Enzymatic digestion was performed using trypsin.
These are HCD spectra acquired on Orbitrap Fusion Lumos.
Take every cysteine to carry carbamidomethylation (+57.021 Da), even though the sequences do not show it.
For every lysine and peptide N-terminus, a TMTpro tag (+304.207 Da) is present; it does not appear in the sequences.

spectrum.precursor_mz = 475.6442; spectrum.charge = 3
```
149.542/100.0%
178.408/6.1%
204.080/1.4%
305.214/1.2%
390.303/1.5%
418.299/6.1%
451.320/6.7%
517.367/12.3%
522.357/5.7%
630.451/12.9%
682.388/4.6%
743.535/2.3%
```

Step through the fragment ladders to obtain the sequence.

A precursor at m/z 475.6442 with charge 3+ means a neutral mass of 1423.911 Da.

y series | from C-terminus | start H2O + H+ (19.018):
y1 451.320: +432.302 = K(+304.21)
y2 522.357: +71.037 = A
y3 682.388: +160.031 = C(+57.02)
Subtracting the last y ion from MH+: 742.53 = an open gap

b-ion series, N-terminus onward, starting at 1.007 (a proton):
b1 418.299: +417.292 = L/I with the terminal +304.21
b2 517.367: +99.068 = V
b3 630.451: +113.084 = L/I
b4 743.535: +113.084 = L/I
Step from the final b ion to the whole peptide (MH+ - H2O): 663.37 = an open gap

IVLICAK matches; calculated mass 1423.908 Da. Note that the steps do not separate L from I.

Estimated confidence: near certain
Fragment matches: intact tag 305.214; a1 390.303; b1 418.299; y1 451.320; b2 517.367; y2 522.357; b3 630.451; y3 682.388; b4 743.535